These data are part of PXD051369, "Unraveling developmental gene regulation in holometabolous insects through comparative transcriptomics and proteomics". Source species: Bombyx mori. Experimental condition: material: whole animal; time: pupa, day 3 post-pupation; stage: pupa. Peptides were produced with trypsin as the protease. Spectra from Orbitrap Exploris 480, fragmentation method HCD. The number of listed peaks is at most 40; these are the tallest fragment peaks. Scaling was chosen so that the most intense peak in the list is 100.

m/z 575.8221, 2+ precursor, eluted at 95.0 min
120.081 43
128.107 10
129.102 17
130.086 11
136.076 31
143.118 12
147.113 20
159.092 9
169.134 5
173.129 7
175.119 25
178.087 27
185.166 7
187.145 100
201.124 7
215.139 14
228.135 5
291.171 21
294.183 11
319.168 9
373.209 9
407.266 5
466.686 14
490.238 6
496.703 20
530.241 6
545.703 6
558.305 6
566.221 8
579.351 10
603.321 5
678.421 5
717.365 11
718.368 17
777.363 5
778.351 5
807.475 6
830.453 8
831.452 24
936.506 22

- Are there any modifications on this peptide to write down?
  The answer is no.

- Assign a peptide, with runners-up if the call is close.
  TIEEVTALFK
Match probability: 0.99

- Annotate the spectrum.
  147.113 y1 +K, 294.183 y2 +F, 407.266 y3 +L, 579.351 y5 +TA, 678.421 y6 +V, 936.506 y8 +EE, 215.139 b2 +TI, 129.102 y1-H2O, 130.086 y1-NH3, 187.145 a2, 173.129 VT-CO internal, 201.124 VT internal, 120.081 immonium F

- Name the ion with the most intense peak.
  The peak at m/z 187.145 is the ion a2, which here means the first 2 residues (TI), charge 1+, minus CO.